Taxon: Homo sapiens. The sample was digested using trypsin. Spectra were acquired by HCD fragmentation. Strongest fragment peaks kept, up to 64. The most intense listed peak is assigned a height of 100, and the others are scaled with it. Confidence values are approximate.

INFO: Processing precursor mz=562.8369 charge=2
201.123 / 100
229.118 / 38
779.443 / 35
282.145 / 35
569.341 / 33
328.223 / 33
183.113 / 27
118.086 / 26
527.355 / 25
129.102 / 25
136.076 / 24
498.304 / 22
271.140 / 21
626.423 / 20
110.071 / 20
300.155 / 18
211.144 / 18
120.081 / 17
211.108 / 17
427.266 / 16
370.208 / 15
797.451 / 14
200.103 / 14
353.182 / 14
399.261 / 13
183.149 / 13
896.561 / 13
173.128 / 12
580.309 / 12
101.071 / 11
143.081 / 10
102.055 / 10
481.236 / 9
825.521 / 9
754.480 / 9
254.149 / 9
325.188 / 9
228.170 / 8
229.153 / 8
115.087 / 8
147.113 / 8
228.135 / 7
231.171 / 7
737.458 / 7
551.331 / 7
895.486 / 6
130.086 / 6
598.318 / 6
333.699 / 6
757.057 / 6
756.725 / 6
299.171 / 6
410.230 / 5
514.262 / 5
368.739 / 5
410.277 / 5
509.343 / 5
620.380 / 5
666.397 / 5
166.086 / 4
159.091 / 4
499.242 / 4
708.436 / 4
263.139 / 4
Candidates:
* EVAAQVKAPLV | very high, 99%
Modifications: none | Molecular formula: C51H89N13O15 | Calculated mass: 1123.6601 Da | Share of listed intensity explained: 67% | Backbone bonds with an ion: 9 of 10 | Protein match: Parkinson disease protein 7 (PARK7, Q99497) | Residues: 176-186 | Organism: Homo sapiens | Precursor neutral mass: 1123.659 Da
Annotated peaks: imm Q (101.07) | a1 (102.06) | internal-AA-28 (115.09) | y1 (118.09) | internal-AA (143.08) | internal-PL-28 (183.15) | internal-AQ (200.10) | a2 (201.12) | b2-18 (211.11) | internal-PL (211.14) | internal-QV (228.14) | internal-VK (228.17) | b2 (229.12) | y2 (231.17) | internal-AAQ (271.14) | b3-18 (282.15) | internal-AQV (299.17) | b3 (300.16) | y3 (328.22) | b4-18 (353.18) | internal-VAAQ (370.21) | y4 (399.26) | internal-KAPL (410.28) | internal-AQVK (427.27) | b5-18 (481.24) | y5 (527.36) | b6-18 (580.31) | b6 (598.32) | y6 (626.42) | y7-17 (737.46) | y7 (754.48) | b8-18 (779.44) | b8 (797.45) | y8 (825.52) | y9 (896.56)